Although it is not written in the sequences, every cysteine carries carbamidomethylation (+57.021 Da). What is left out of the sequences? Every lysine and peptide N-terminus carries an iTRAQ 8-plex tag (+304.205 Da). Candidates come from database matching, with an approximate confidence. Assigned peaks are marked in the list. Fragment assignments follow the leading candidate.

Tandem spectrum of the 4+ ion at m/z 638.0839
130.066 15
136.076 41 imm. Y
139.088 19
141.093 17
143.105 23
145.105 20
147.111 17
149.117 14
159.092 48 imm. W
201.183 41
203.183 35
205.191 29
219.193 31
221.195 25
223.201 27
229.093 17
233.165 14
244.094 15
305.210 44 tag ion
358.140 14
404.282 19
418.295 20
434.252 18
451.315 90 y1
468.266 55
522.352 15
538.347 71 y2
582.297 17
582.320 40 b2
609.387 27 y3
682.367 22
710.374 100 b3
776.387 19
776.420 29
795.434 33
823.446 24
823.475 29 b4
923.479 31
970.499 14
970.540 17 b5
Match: YNQLFINNEWQDAASK
Confidence: 90%
Modified residues: only the fixed ones | Theoretical neutral mass: 2548.3172 Da | Intensity explained: 43% | Backbone bonds with an ion: 7 of 15 | Protein: Aldehyde dehydrogenase domain-containing protein (ALDH1B1, A0ABI7WQ65) | Protein positions: 38-53 | Order taken from the database: Y1-N2, I6-A13

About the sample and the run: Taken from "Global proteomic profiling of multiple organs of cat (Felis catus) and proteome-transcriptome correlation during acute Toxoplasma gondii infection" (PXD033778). Taxon: Felis catus. Recorded for this sample: time: 7 days post-infection. Digestion: trypsin. Measurements were performed with TripleTOF 5600 as the instrument.